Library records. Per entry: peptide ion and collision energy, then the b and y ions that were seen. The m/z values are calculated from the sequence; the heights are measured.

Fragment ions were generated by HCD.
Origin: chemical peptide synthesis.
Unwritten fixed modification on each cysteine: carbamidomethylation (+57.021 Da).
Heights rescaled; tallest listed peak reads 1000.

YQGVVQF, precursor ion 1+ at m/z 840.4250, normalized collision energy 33
(166.086, 20)(y_1) (292.129, 840)(b_2) (294.145, 200)(y_2) (349.151, 1000)(b_3) (393.213, 100)(y_3) (448.219, 490)(b_4)
(547.287, 90)(b_5) (675.346, 20)(b_6)

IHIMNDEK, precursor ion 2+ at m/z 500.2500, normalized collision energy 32
(147.113, 340)(y_1) (251.150, 1000)(b_2) (276.155, 360)(y_2) (364.234, 260)(b_3) (391.182, 70)(y_3) (443.708, 980)(y_7 2+)
(495.275, 40)(b_4) (505.225, 120)(y_4) (609.318, 20)(b_5) (636.266, 450)(y_5) (724.345, 130)(b_6) (749.350, 830)(y_6)
(853.387, 50)(b_7) (886.409, 90)(y_7)

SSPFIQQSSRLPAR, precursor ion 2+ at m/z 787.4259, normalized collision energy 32
(175.119, 1000)(y_1) (343.209, 500)(y_3) (419.193, 250)(b_4) (700.394, 750)(y_12 2+) (1399.733, 250)(b_13)

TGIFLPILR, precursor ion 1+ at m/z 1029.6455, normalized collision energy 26
(175.119, 1000)(y_1) (272.160, 133)(b_3) (419.229, 350)(b_4) (498.340, 367)(y_4) (532.313, 317)(b_5) (629.366, 217)(b_6)
(742.450, 367)(b_7) (855.534, 300)(b_8)

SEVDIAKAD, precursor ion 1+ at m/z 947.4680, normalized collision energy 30
(217.082, 470)(b_2) (316.150, 190)(b_3) (333.177, 560)(y_3) (404.214, 430)(y_4) (431.177, 1000)(b_4) (517.298, 130)(y_5)
(544.261, 370)(b_5) (615.298, 250)(b_6) (632.325, 60)(y_6) (731.393, 90)(y_7) (743.393, 110)(b_7) (814.430, 380)(b_8)

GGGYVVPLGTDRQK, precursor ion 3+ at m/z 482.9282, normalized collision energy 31
(115.050, 60)(b_2) (147.113, 10)(y_1) (172.072, 40)(b_3) (335.135, 40)(b_4) (352.688, 20)(y_6 2+) (409.230, 40)(y_7 2+)
(431.272, 30)(y_3) (434.203, 20)(b_5) (457.756, 1000)(y_8 2+) (507.291, 280)(y_9 2+) (546.299, 10)(y_4) (556.825, 90)(y_10 2+)
(638.356, 20)(y_11 2+) (647.347, 20)(y_5) (666.867, 20)(y_12 2+) (704.369, 200)(y_6) (817.453, 90)(y_7) (914.505, 240)(y_8)
(1013.574, 10)(y_9)

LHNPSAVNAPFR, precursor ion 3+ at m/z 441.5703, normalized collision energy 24
(175.119, 70)(y_1) (210.124, 140)(y_3 2+) (245.642, 50)(y_4 2+) (251.150, 120)(b_2) (275.143, 30)(b_5 2+) (302.664, 30)(y_5 2+)
(310.661, 20)(b_6 2+) (322.187, 70)(y_2) (352.198, 20)(y_6 2+) (360.195, 30)(b_7 2+) (365.193, 130)(b_3) (417.217, 50)(b_8 2+)
(419.240, 800)(y_3) (452.735, 50)(b_9 2+) (490.277, 330)(y_4) (549.278, 60)(b_5) (604.320, 1000)(y_5) (620.315, 720)(b_6)
(703.389, 70)(y_6) (719.383, 200)(b_7) (774.426, 40)(y_7) (833.426, 90)(b_8) (904.464, 20)(b_9)

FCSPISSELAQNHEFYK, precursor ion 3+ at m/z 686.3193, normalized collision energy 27
(147.113, 70)(y_1) (308.106, 450)(b_2) (310.176, 70)(y_2) (395.138, 130)(b_3) (457.245, 80)(y_3) (483.227, 10)(y_7 2+)
(518.746, 20)(y_8 2+) (575.288, 30)(y_9 2+) (586.287, 50)(y_4) (639.809, 10)(y_10 2+) (683.325, 40)(y_11 2+) (723.346, 40)(y_5)
(726.841, 290)(y_12 2+) (783.383, 100)(y_13 2+) (831.910, 710)(y_14 2+) (837.389, 70)(y_6) (875.426, 1000)(y_15 2+) (908.382, 20)(b_8)
(955.441, 100)(y_16 2+) (955.923, 110)(b_16 2+) (965.448, 80)(y_7) (1036.485, 120)(y_8) (1149.569, 70)(y_9) (1278.611, 30)(y_10)
(1365.643, 40)(y_11) (1452.675, 80)(y_12)

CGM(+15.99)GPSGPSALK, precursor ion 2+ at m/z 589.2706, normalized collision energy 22
(147.113, 280)(y_1) (218.059, 160)(b_2) (260.197, 210)(y_2) (331.234, 80)(y_3) (365.095, 500)(b_3) (378.716, 20)(y_8 2+)
(422.116, 250)(b_4) (480.745, 360)(y_10 2+) (509.255, 80)(y_11 2+) (515.319, 150)(y_5) (572.340, 270)(y_6) (606.201, 140)(b_6)
(659.372, 60)(y_7) (663.223, 30)(b_7) (756.425, 470)(y_8) (813.446, 1000)(y_9) (847.307, 20)(b_9) (918.344, 110)(b_10)
(960.482, 160)(y_10) (1017.503, 50)(y_11) (1031.428, 250)(b_11)